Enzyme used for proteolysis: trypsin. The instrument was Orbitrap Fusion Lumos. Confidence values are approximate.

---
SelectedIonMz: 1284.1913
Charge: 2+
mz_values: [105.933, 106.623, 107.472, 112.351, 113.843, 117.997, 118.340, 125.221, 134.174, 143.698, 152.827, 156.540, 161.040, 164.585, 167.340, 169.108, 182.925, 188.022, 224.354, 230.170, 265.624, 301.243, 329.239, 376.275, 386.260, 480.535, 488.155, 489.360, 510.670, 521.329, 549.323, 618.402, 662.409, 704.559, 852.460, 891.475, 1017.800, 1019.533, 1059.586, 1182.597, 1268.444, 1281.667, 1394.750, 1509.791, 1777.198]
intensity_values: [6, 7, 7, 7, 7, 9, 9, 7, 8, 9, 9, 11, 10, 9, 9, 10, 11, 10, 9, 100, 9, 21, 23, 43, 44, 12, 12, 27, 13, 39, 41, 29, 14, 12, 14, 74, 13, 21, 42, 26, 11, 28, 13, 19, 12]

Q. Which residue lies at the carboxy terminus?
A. Lysine [K].

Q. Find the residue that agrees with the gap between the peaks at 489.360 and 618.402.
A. A difference of 129.042 is observed; it matches glutamate (E), residue mass 129.043.

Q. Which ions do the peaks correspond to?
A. 230.170: cleaved tag | 301.243: a1 | 329.239: b1 | 376.275: y1 | 386.260: b2 | 489.360: y2 | 521.329: a3 | 549.323: b3 | 618.402: y3 | 662.409: b4 | 891.475: b6 | 1019.533: b7 | 1059.586: y7 | 1182.597: b8 | 1281.667: b9 | 1394.750: b10

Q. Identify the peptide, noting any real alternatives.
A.
1. (+229.16)-VGYINDQYVLNPTQDELK(+229.16), probability 99%

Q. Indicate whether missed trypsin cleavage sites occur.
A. Missed sites: 0.

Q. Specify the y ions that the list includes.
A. y1, y2, y3 and y7.

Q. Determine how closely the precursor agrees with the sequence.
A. The calculated m/z equals 1284.1915; accordingly, the error equals -0.2 ppm.